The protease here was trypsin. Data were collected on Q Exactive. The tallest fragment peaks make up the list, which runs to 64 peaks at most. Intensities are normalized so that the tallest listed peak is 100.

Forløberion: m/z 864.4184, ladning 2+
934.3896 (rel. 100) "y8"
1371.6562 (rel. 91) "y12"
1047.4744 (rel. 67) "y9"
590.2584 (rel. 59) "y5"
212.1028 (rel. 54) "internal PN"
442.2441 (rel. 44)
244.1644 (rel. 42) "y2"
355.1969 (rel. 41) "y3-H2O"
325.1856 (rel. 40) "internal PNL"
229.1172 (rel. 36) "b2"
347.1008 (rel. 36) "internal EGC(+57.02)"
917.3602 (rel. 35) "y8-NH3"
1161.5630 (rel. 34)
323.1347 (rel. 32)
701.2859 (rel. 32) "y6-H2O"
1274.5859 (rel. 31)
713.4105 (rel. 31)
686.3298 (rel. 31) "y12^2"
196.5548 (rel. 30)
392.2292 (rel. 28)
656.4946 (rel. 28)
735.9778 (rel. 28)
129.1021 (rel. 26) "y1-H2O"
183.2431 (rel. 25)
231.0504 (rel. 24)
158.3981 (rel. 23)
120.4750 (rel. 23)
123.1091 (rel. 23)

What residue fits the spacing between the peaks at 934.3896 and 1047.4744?
For a gap of 113.0848, the match is leucine or isoleucine (L/I), with residue mass 113.0841.

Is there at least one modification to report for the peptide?
Yes. To be listed: carbamidomethylation on C12.

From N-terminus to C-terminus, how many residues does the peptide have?
Number of residues: 15.

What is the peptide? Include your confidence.
LDQPNLLNTEGC(+57.02)EPK
Conf.: 99%

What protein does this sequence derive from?
Tetraspanin 36 (tspan36, A0A671UCD0), residues 286 to 300.

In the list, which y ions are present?
y2, y5, y8, y9 and y12.

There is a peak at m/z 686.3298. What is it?
What appears at m/z 686.3298 is y12^2, namely the last 12 residues (PNLLNTEGCEPK), charge 2+.

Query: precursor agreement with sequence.
m/z (calc) = 864.4171; error = +1.5 ppm.